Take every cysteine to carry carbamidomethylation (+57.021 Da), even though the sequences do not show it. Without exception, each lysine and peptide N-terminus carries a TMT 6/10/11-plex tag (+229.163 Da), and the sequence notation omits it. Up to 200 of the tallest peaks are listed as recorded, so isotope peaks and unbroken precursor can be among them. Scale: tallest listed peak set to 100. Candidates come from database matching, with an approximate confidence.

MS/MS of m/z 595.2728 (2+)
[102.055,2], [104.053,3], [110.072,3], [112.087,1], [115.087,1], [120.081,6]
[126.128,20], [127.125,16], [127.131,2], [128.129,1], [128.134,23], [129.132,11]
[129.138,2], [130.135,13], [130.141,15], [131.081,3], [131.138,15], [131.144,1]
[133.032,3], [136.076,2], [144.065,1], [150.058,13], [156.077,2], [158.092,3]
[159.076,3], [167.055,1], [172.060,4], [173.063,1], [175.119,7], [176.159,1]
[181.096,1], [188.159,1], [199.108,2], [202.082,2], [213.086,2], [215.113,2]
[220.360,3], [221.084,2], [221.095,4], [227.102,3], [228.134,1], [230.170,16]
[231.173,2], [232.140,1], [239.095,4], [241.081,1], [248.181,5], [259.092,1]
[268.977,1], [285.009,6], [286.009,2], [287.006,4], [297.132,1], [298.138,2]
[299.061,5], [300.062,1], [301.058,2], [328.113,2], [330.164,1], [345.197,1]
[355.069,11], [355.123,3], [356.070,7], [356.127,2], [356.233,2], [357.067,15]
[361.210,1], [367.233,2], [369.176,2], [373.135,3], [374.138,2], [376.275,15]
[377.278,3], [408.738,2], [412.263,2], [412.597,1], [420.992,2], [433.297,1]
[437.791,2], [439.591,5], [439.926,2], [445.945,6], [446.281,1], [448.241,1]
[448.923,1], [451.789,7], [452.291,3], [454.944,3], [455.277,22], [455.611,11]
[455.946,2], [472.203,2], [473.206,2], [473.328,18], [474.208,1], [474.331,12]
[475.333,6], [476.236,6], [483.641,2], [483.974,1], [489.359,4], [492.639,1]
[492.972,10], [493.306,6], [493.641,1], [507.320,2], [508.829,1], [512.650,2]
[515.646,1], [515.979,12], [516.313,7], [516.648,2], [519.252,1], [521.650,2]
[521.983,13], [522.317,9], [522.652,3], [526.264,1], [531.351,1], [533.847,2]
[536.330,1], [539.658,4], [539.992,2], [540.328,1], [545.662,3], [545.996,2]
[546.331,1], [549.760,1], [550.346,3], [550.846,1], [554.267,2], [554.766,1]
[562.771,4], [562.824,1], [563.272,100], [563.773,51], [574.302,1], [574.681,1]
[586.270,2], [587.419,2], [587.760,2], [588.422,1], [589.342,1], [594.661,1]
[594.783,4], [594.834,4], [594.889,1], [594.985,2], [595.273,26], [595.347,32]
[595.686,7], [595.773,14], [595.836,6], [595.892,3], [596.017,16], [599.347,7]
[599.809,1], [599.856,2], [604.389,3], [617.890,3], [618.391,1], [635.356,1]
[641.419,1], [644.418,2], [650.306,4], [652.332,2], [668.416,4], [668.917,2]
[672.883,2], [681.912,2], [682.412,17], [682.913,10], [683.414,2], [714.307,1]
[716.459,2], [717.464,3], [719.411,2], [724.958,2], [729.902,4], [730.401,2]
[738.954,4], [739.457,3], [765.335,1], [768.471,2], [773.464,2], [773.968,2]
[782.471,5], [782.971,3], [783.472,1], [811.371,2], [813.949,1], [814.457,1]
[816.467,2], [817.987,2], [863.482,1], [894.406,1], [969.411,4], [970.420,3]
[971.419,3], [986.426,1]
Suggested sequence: MDMFGM[Oxidation]GR (prob. 0.70) or MDM[Oxidation]FGMGR (prob. 0.20)
Measured neutral mass: 1188.531 Da
Peak identities for the leading candidate:
m/z 104.053: M immonium
m/z 112.087: R-NH3 immonium
m/z 120.081: F immonium
m/z 126.128: reporter ion
m/z 127.125: reporter ion
m/z 127.131: reporter ion
m/z 128.129: reporter ion
m/z 128.134: reporter ion
m/z 129.132: reporter ion
m/z 129.138: reporter ion
m/z 130.135: reporter ion
m/z 130.141: reporter ion
m/z 131.138: reporter ion
m/z 131.144: reporter ion
m/z 158.092: y1-NH3
m/z 175.119: y1
m/z 215.113: y2-NH3
m/z 230.170: intact tag
m/z 231.173: intact tag M+1
m/z 232.140: y2
m/z 361.210: b1
m/z 448.241: a2
m/z 476.236: b2
m/z 563.272: precursor-CH4SO++
m/z 563.773: precursor-CH4SO++ M+1
m/z 586.270: precursor-H2O++
m/z 595.273: precursor++
m/z 595.773: precursor++ M+1
m/z 650.306: y6-CH4SO
m/z 714.307: y6
m/z 765.335: y7-CH4SO
m/z 811.371: b5
m/z 894.406: b6-CH4SO

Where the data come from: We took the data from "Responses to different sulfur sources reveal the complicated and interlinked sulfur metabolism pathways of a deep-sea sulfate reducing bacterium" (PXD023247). The sample was taken from Oceanidesulfovibrio marinus. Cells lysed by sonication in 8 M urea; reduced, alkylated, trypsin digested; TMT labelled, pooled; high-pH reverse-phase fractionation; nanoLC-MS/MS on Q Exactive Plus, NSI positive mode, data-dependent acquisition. Recorded for this sample: run type: fraction series; strain: CS1; material: cells. Proteolysis: trypsin. How were the spectra acquired? On Q Exactive Plus, using HCD.